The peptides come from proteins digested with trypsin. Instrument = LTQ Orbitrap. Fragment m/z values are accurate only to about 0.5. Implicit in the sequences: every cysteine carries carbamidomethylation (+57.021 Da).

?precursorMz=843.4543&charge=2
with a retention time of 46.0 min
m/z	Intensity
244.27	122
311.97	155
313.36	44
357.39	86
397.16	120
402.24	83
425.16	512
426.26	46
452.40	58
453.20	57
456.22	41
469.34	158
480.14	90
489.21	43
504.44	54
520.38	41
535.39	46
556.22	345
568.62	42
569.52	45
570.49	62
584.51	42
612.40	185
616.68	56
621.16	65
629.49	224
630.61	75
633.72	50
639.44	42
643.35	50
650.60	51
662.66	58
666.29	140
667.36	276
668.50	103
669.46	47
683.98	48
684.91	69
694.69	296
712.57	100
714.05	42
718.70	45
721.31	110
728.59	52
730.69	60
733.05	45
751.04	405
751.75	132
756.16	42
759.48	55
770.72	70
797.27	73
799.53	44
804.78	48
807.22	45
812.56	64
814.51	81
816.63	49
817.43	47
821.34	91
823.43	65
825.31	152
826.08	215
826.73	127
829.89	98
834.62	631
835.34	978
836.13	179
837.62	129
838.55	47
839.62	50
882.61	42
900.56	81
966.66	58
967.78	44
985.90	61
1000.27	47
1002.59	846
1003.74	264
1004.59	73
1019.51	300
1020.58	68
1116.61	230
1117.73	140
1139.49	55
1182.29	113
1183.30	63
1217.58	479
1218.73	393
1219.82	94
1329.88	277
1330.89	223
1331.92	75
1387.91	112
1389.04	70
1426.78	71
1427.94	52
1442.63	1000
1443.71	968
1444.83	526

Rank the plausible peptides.
GQIGITNPTHYFLPK (confident, 99%)

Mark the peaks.
1442.63 → b_13
835.34 → precursor-NH3++
1443.71 → b_13 isotope
1002.59 → y_8
834.62 → precursor-H2O++
1217.58 → y_10
751.04 → y_13++
1218.73 → y_10 isotope
1019.51 → b_10
694.69 → y_12++
667.36 → y_5
1003.74 → y_8 isotope
1116.61 → y_9
469.34 → b_5
666.29 → b_7-H2O or y_11++
1117.73 → y_9 isotope
244.27 → y_2
1387.91 → y_12
668.50 → y_5 isotope
357.39 → y_3
1389.04 → y_12 isotope
1020.58 → b_10 isotope
570.49 → b_6
452.40 → b_5-NH3
504.44 → y_4
882.61 → b_9

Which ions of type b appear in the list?
b5, b6, b9, b10 and b13.